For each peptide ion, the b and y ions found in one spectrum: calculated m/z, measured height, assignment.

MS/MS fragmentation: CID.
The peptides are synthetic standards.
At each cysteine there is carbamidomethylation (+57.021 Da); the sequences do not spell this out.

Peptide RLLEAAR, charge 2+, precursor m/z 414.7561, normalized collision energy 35
pic 175.1190 / 699 = y1
pic 246.1561 / 40 = y2
pic 270.1924 / 75 = b2
pic 280.1635 / 16 = y5^2+
pic 292.1818 / 12 = b5^2+
pic 317.1932 / 865 = y3
pic 383.2765 / 250 = b3
pic 446.2358 / 162 = y4
pic 512.3191 / 912 = b4
pic 559.3198 / 463 = y5
pic 583.3562 / 376 = b5
pic 654.3933 / 999 = b6
pic 672.4039 / 679 = y6

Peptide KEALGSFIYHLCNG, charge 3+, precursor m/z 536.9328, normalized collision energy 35
pic 165.0946 / 1 = b3^2+
pic 190.0822 / 52 = y2
pic 250.1474 / 2 = b5^2+
pic 258.1448 / 5 = b2
pic 293.6634 / 19 = b6^2+
pic 329.1819 / 52 = b3
pic 350.1129 / 33 = y3
pic 367.1976 / 39 = b7^2+
pic 382.1632 / 14 = y6^2+
pic 423.7396 / 206 = b8^2+
pic 442.2660 / 42 = b4
pic 463.1969 / 55 = y4
pic 499.2875 / 117 = b5
pic 505.2713 / 71 = b9^2+
pic 512.2394 / 210 = y8^2+
pic 573.8007 / 195 = b10^2+
pic 584.2662 / 18 = y10^2+
pic 586.3195 / 84 = b6
pic 600.2559 / 20 = y5
pic 630.3428 / 264 = b11^2+
pic 640.8082 / 3 = y11^2+
pic 676.3268 / 9 = y12^2+
pic 710.3581 / 999 = b12^2+
pic 733.3879 / 314 = b7
pic 740.8481 / 24 = y13^2+
pic 763.3192 / 94 = y6
pic 767.3796 / 318 = b13^2+
pic 846.4720 / 40 = b8
pic 876.4033 / 23 = y7
pic 1009.5353 / 1 = b9
pic 1023.4717 / 1 = y8
pic 1146.5942 / 1 = b10
pic 1167.5251 / 1 = y10
pic 1259.6783 / 1 = b11
pic 1280.6093 / 1 = y11

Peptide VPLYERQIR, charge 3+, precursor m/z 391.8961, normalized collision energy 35
pic 175.1190 / 2 = y1
pic 197.1284 / 28 = b2
pic 286.6850 / 8 = y4^2+
pic 288.2030 / 1 = y2
pic 310.2125 / 4 = b3
pic 351.2063 / 7 = y5^2+
pic 379.7134 / 3 = b6^2+
pic 416.2616 / 1 = y3
pic 432.7379 / 44 = y6^2+
pic 443.7427 / 1 = b7^2+
pic 473.2758 / 1 = b4
pic 489.2800 / 250 = y7^2+
pic 500.2847 / 2 = b8^2+
pic 537.8063 / 999 = y8^2+
pic 572.3627 / 1 = y4
pic 602.3184 / 1 = b5
pic 701.4053 / 1 = y5

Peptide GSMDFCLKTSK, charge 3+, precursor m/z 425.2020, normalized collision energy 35
pic 145.0608 / 53 = b2
pic 147.1128 / 10 = y1
pic 168.0999 / 10 = y3^2+
pic 232.1474 / 11 = y4^2+
pic 234.1448 / 10 = y2
pic 276.1013 / 40 = b3
pic 335.1925 / 19 = y3
pic 368.7047 / 23 = y6^2+
pic 391.1282 / 28 = b4
pic 442.2390 / 124 = y7^2+
pic 463.2875 / 25 = y4
pic 470.2068 / 4 = b8^2+
pic 499.7524 / 510 = y8^2+
pic 538.1966 / 12 = b5
pic 564.2466 / 39 = b10^2+
pic 565.2726 / 999 = y9^2+
pic 576.3715 / 17 = y5
pic 608.7887 / 10 = y10^2+
pic 698.2272 / 5 = b6
pic 736.4022 / 8 = y6
pic 811.3113 / 1 = b7
pic 883.4706 / 1 = y7
pic 998.4976 / 1 = y8

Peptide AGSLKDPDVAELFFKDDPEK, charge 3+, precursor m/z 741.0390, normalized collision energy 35
pic 216.0979 / 3 = b3
pic 229.1421 / 2 = b5^2+
pic 276.1554 / 9 = y2
pic 302.1347 / 3 = y5^2+
pic 329.1819 / 12 = b4
pic 335.1819 / 2 = b7^2+
pic 366.1821 / 3 = y6^2+
pic 373.2082 / 275 = y3
pic 439.7163 / 9 = y7^2+
pic 442.2296 / 24 = b9^2+
pic 457.2769 / 18 = b5
pic 477.7482 / 17 = b10^2+
pic 488.2351 / 44 = y4
pic 513.2505 / 26 = y8^2+
pic 542.2695 / 48 = b11^2+
pic 569.7926 / 31 = y9^2+
pic 572.3038 / 82 = b6
pic 598.8115 / 32 = b12^2+
pic 603.2620 / 39 = y5
pic 634.3139 / 21 = y10^2+
pic 669.3566 / 29 = b7
pic 669.8325 / 29 = y11^2+
pic 672.3457 / 40 = b13^2+
pic 719.3666 / 51 = y12^2+
pic 731.3570 / 65 = y6
pic 745.8799 / 6 = b14^2+
pic 784.3835 / 45 = b8
pic 809.9274 / 12 = b15^2+
pic 825.4065 / 174 = y14^2+
pic 867.4409 / 121 = b16^2+
pic 878.4254 / 105 = y7
pic 882.9200 / 154 = y15^2+
pic 883.4520 / 154 = b9
pic 924.9543 / 999 = b17^2+
pic 946.9675 / 102 = y16^2+
pic 954.4891 / 36 = b10
pic 973.4807 / 21 = b18^2+
pic 1003.5095 / 17 = y17^2+
pic 1025.4939 / 98 = y8
pic 1038.0021 / 78 = b19^2+
pic 1047.0255 / 10 = y18^2+
pic 1075.5363 / 8 = y19^2+
pic 1083.5317 / 69 = b11
pic 1138.5779 / 22 = y9
pic 1196.6157 / 27 = b12
pic 1267.6205 / 15 = y10
pic 1338.6576 / 5 = y11
pic 1343.6842 / 16 = b13
pic 1437.7261 / 1 = y12
pic 1490.7526 / 8 = b14
pic 1618.8475 / 1 = b15
pic 1649.8058 / 2 = y14

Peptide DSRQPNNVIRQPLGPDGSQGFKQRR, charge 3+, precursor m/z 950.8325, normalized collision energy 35
pic 331.2201 / 7 = y2
pic 359.1674 / 26 = b3
pic 456.2201 / 2 = b8^2+
pic 459.2786 / 7 = y3
pic 460.2647 / 7 = y7^2+
pic 487.2259 / 28 = b4
pic 532.2914 / 153 = y9^2+
pic 584.2787 / 6 = b5
pic 587.3736 / 6 = y4
pic 589.8049 / 4 = y10^2+
pic 590.8127 / 38 = b10^2+
pic 638.3312 / 6 = y11^2+
pic 654.8420 / 22 = b11^2+
pic 666.8420 / 11 = y12^2+
pic 698.3217 / 29 = b6
pic 703.3684 / 8 = b12^2+
pic 723.3840 / 3 = y13^2+
pic 734.4420 / 16 = y5
pic 759.9104 / 23 = b13^2+
pic 771.9104 / 24 = y14^2+
pic 788.4211 / 56 = b14^2+
pic 791.4635 / 29 = y6
pic 812.3646 / 21 = b7
pic 836.9475 / 253 = b15^2+
pic 894.4610 / 999 = b16^2+
pic 911.4330 / 44 = b8
pic 913.9902 / 81 = y16^2+
pic 919.5220 / 234 = y7
pic 922.9717 / 143 = b17^2+
pic 966.4877 / 6 = b18^2+
pic 970.5323 / 12 = y17^2+
pic 1006.5541 / 15 = y8
pic 1020.0665 / 14 = y18^2+
pic 1024.5171 / 25 = b9
pic 1030.5171 / 31 = b19^2+
pic 1059.0277 / 22 = b20^2+
pic 1063.5756 / 599 = y9
pic 1077.0880 / 10 = y19^2+
pic 1132.5620 / 16 = b21^2+
pic 1134.1094 / 13 = y20^2+
pic 1180.6182 / 22 = b10
pic 1182.6359 / 33 = y21^2+
pic 1196.6095 / 36 = b22^2+
pic 1246.6650 / 39 = y22^2+
pic 1260.6388 / 121 = b23^2+
pic 1275.6553 / 10 = y11
pic 1308.6768 / 297 = b11
pic 1324.7157 / 1 = y23^2+
pic 1332.6768 / 12 = y12
pic 1338.6893 / 581 = b24^2+
pic 1405.7295 / 2 = b12
pic 1445.7607 / 1 = y13
pic 1518.8136 / 4 = b13
pic 1542.8136 / 9 = y14
pic 1575.8350 / 4 = b14
pic 1670.8721 / 1 = y15
pic 1672.8878 / 12 = b15
pic 1787.9147 / 38 = b16
pic 1826.9733 / 2 = y16
pic 1844.9362 / 4 = b17

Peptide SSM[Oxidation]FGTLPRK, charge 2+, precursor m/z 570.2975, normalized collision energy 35
pic 175.0713 / 17 = b2
pic 303.2139 / 24 = y2
pic 322.1067 / 143 = b3
pic 336.2136 / 14 = y6^2+
pic 400.2667 / 588 = y3
pic 409.7478 / 53 = y7^2+
pic 469.1751 / 68 = b4
pic 483.2655 / 999 = y8^2+
pic 497.2448 / 45 = b9^2+
pic 513.3508 / 277 = y4
pic 526.1966 / 54 = b5
pic 526.7815 / 196 = y9^2+
pic 614.3984 / 215 = y5
pic 627.2443 / 33 = b6
pic 671.4199 / 654 = y6
pic 740.3284 / 68 = b7
pic 818.4883 / 506 = y7
pic 837.3811 / 9 = b8
pic 965.5237 / 36 = y8
pic 993.4822 / 62 = b9
pic 1052.5558 / 1 = y9

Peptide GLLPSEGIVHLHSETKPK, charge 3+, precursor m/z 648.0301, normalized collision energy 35
pic 237.1577 / 1 = y4^2+
pic 244.1656 / 1 = y2
pic 284.1969 / 35 = b3
pic 345.1951 / 1 = y6^2+
pic 372.2605 / 1 = y3
pic 381.2496 / 2 = b4
pic 413.7245 / 1 = y7^2+
pic 468.2816 / 1 = b5
pic 473.3082 / 1 = y4
pic 502.2822 / 1 = b10^2+
pic 538.7960 / 5 = y9^2+
pic 588.3302 / 8 = y10^2+
pic 597.3243 / 5 = b6
pic 602.3508 / 1 = y5
pic 627.3537 / 4 = b12^2+
pic 654.3457 / 1 = b7
pic 673.3830 / 27 = y12^2+
pic 689.3828 / 2 = y6
pic 735.3910 / 1 = b14^2+
pic 737.9042 / 6 = y13^2+
pic 767.4298 / 2 = b8
pic 781.4203 / 25 = y14^2+
pic 826.4418 / 1 = y7
pic 829.9467 / 999 = y15^2+
pic 866.4982 / 1 = b9
pic 886.4887 / 78 = y16^2+
pic 898.4887 / 1 = b17^2+
pic 939.5258 / 1 = y8
pic 1003.5571 / 1 = b10
pic 1076.5847 / 1 = y9
pic 1116.6411 / 1 = b11
pic 1175.6531 / 1 = y10

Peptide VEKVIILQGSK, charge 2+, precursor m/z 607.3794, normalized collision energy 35
pic 229.1183 / 44 = b2
pic 234.1448 / 8 = y2
pic 285.1865 / 1 = b5^2+
pic 291.1663 / 55 = y3
pic 323.2001 / 6 = y6^2+
pic 357.2133 / 126 = b3
pic 398.2706 / 2 = b7^2+
pic 419.2249 / 74 = y4
pic 429.2764 / 6 = y8^2+
pic 456.2816 / 478 = b4
pic 462.2999 / 3 = b8^2+
pic 493.3239 / 887 = y9^2+
pic 532.3090 / 211 = y5
pic 534.3266 / 7 = b10^2+
pic 557.8452 / 109 = y10^2+
pic 569.3657 / 162 = b5
pic 645.3930 / 334 = y6
pic 682.4498 / 119 = b6
pic 758.4771 / 999 = y7
pic 795.5339 / 83 = b7
pic 857.5455 / 688 = y8
pic 923.5924 / 56 = b8
pic 980.6139 / 15 = b9
pic 985.6404 / 165 = y9
pic 1067.6459 / 31 = b10
pic 1114.6830 / 6 = y10